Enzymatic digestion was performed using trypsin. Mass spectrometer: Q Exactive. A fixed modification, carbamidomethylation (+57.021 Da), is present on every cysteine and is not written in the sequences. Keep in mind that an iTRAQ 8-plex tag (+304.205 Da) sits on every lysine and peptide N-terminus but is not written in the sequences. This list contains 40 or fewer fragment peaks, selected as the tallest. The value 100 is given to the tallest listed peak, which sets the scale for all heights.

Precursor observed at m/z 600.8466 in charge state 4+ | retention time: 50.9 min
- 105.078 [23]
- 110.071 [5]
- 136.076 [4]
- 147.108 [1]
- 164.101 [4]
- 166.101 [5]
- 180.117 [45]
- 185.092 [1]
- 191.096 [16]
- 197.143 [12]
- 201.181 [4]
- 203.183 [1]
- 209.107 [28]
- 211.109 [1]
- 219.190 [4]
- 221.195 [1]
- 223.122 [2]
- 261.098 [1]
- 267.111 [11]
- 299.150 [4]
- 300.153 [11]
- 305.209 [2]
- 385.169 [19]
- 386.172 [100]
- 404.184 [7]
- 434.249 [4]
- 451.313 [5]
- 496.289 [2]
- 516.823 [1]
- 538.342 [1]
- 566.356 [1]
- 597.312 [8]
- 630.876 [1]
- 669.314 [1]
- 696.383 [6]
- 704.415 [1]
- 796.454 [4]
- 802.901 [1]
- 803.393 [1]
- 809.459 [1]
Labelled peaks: 136.076 (immonium Y); 305.209 (whole tag); 434.249 (b_1); 451.313 (y_1); 516.823 (y_6 2+); 566.356 (y_7 2+); 597.312 (b_2); 630.876 (y_8 2+); 696.383 (b_3); 704.415 (y_9 2+); 796.454 (y_11 2+); 809.459 (b_4)
Proposed sequence: EYVLPSFEVSLRPQK (prob. 90%)
Modifications: only the fixed ones; Chemical formula: C97[13C]14H178N26[15N]2O30; Calculated monoisotopic mass: 2399.3674 Da; Error: -4.2 ppm; Share of listed intensity explained: 11%; Cleavages seen: 9 of 14; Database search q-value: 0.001; Protein match: Putative complement component c3 (C3.4, A0A3S5HYM4); Residues: 223-237; Measured neutral mass: 2399.357 Da; Order not shown by the fragments: P5-S6, S10-Q14